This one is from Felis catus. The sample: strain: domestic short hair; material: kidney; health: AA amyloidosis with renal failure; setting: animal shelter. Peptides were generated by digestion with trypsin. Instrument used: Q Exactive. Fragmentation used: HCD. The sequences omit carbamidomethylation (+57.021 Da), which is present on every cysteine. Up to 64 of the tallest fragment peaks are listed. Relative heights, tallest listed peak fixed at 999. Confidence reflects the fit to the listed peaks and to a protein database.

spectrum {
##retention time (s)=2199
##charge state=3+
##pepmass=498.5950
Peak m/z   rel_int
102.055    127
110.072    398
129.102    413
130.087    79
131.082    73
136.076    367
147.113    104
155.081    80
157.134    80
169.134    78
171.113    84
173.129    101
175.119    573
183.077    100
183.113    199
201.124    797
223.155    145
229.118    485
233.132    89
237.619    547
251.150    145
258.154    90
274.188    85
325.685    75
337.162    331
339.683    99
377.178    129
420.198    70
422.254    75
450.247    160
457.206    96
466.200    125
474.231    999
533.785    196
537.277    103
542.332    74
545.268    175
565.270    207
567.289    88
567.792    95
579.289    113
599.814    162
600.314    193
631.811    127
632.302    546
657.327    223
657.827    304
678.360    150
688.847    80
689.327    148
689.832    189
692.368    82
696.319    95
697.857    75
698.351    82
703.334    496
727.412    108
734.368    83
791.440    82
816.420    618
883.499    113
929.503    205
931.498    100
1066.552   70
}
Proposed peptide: VEAQHILASAPSDR, probability 0.99
PTMs: none; Molecular formula: C63H104N20O22; Error: -0.2 ppm; Share of listed intensity explained: 64%; Stretches of unproven order: A3-Q4, S12-D13
Assigned peaks:
- immonium E, 102.055
- immonium H, 110.072
- y1, 175.119
- a2, 201.124
- internal HI-CO, 223.155
- b2, 229.118
- y4²⁺, 237.619
- internal HI, 251.150
- internal AQH, 337.162
- b6²⁺, 339.683
- y3, 377.178
- internal AQHI, 450.247
- y4-NH3, 457.206
- y4, 474.231
- y10²⁺, 533.785
- a5, 537.277
- y5, 545.268
- b5, 565.270
- y6, 632.302
- b6, 678.360
- y13-H2O²⁺, 688.847
- y13²⁺, 697.857
- y7, 703.334
- b7, 791.440
- y8, 816.420
- y9, 929.503
- b9-H2O, 931.498
- y10, 1066.552